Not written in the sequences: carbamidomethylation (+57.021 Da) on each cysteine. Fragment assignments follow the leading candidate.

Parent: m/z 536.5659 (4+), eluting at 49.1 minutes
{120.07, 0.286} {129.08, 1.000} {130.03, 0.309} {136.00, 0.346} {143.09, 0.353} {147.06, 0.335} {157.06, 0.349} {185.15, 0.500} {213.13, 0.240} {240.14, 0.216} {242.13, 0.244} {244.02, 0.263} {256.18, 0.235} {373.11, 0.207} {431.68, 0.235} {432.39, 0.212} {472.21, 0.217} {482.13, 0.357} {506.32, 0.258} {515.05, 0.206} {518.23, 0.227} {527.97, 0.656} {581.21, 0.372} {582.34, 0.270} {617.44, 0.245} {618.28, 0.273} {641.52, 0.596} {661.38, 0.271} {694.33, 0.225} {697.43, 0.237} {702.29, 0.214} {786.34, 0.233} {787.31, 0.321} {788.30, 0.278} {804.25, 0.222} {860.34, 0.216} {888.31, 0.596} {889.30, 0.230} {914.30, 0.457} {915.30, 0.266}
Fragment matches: 147.06 = y1 +K | 506.32 = y4 +PVY | 431.68 = y7²⁺ +VKE | 242.13 = b5²⁺ | 641.52 = b12²⁺ | 129.08 = y1-H2O | 240.14 = b3-H2O | 618.28 = y5-NH3 or y10²⁺ | 136.00 = Y immonium
Best match: SGIKPVTLIKEDVKEPVYK
Certainty: probable, 90%
Other contenders: -
Modified residues: none | Elemental formula: C99H167N23O29 | Mass error: +2.1 ppm | Intensity explained: 27% | Bond coverage: 4 of 18

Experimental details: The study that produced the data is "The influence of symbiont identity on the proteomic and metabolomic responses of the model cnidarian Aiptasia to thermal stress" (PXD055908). Source species: Exaiptasia diaphana. Sample conditions: material: host tissue fraction (symbionts removed). For digestion, trypsin was used. Acquired on Orbitrap Fusion Lumos with HCD. The fragment scans are low resolution (about ±0.5 m/z).